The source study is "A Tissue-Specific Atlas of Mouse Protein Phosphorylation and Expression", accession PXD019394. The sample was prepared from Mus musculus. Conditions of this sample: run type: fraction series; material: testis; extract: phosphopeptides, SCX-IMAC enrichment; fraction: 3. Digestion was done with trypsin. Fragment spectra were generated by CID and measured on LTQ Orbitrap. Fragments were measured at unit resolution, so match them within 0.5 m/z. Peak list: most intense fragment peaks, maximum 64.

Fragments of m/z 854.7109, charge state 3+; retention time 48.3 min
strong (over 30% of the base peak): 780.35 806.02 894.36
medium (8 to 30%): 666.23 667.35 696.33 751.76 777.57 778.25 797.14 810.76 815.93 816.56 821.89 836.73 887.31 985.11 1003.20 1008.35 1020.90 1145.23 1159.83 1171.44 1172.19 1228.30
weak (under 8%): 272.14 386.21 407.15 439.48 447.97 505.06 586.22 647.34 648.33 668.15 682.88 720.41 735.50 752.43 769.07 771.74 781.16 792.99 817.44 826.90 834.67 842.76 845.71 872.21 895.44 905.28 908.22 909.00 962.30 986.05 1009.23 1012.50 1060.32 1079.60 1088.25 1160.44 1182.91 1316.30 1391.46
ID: TPPPS[+79.9663]DNTIGPAYYNPQFDYPK
Confidence in the match: 60%
Lower-ranked matches: T[+79.9663]PPPSDNTIGPAYYNPQFDYPK 40%
Protein: Sperm-tail PG-rich repeat-containing protein 2 (Stpg2, Q8C8J0)
Protein positions: 155-176
Fragment matches, taking the likeliest candidate: 407.15 (y3) | 586.22 (y9^2) | 647.34 (b13-H3PO4^2) | 696.33 (b13^2) | 751.76 (y12^2) | 778.25 (b14^2) | 780.35 (y13^2) | 797.14 (y6) | 821.89 (precursor-H3PO4^3) | 836.73 (y14^2) | 872.21 (b8-H2O) | 887.31 (y15^2) | 894.36 (y7) | 895.44 (y7 iso1) | 905.28 (b9-H3PO4) | 962.30 (b10-H3PO4) | 985.11 (b9-H2O) | 986.05 (b9-H2O iso1) | 1003.20 (b9) | 1008.35 (y8) | 1009.23 (y8 iso1) | 1020.90 (b18^2) | 1060.32 (b10) | 1159.83 (b20^2 or b21-H3PO4^2) | 1171.44 (y9) | 1228.30 (b12) | 1391.46 (b13)